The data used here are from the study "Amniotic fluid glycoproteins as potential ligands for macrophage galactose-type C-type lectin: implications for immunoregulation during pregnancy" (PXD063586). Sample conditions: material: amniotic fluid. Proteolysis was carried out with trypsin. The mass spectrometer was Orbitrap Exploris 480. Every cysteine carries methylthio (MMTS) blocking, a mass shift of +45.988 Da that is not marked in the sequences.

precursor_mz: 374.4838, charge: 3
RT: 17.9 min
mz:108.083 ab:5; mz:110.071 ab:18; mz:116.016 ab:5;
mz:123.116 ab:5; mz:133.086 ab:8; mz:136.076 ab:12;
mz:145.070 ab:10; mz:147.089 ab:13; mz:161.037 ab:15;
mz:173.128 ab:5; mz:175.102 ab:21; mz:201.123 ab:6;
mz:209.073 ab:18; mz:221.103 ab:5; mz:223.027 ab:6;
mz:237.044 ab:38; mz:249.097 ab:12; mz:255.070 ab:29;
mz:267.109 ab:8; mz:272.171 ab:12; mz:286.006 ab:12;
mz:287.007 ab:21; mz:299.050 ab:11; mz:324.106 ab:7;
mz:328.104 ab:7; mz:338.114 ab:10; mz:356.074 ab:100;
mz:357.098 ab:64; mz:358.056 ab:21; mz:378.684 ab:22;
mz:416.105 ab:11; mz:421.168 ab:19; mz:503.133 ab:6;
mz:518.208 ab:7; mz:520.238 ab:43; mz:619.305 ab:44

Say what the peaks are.
272.171 -> y2 +PR; 421.168 -> y3 +C; 520.238 -> y4 +V; 619.305 -> y5 +V; 378.684 -> y6++ +H; 503.133 -> b4; 416.105 -> internal CEH; 110.071 -> immonium H

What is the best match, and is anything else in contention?
1) SCEHVVCPR (0.99)

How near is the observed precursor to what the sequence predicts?
Theoretical m/z = 374.4835, thus error = +0.9 ppm.

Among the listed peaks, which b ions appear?
b4.